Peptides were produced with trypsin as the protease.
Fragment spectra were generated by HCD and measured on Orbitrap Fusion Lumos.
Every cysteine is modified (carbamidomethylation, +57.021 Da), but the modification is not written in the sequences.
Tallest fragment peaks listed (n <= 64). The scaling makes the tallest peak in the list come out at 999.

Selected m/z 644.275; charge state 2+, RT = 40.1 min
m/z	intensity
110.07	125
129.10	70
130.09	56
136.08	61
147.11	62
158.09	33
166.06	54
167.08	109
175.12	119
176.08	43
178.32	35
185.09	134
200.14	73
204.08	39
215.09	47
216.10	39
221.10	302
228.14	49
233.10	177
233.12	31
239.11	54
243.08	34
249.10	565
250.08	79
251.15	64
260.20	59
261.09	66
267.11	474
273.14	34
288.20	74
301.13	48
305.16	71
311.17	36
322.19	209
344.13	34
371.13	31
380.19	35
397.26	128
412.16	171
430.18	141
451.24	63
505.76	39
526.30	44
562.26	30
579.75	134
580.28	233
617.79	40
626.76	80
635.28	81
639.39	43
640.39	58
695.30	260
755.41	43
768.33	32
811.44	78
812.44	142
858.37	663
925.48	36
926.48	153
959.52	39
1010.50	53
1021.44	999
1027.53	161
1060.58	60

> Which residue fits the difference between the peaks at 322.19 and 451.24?
gap=129.05; residue=glutamate (E); residue mass=129.04

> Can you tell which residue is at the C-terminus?
Arginine, written R.

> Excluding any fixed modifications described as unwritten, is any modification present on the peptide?
Yes, as follows: deamidation on N5.

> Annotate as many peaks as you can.
y1 +R = 175.12; y2 +F = 322.19; y3 +E = 451.24; y4 +E = 580.28; y5 +N[+0.9840] = 695.30; y6 +Y = 858.37; y7 +Y = 1021.44; y8²⁺ +H = 579.75; b2 +EH = 267.11; b3 +Y = 430.18; y1-NH3 = 158.09; y2-NH3 = 305.16; y4-H2O = 562.26; b2-H2O = 249.10; b3-H2O = 412.16; a2 = 239.11; immonium H = 110.07; immonium Y = 136.08

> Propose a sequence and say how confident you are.
EHYYN[+0.9840]EEFR (0.99)

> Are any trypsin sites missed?
No site was missed.

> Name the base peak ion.
m/z 1021.44 represents y7, namely the last 7 residues (YYNEEFR), charge 1+.

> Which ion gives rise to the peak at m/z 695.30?
Identity of m/z 695.30: y5 - the last 5 residues (NEEFR), charge 1+.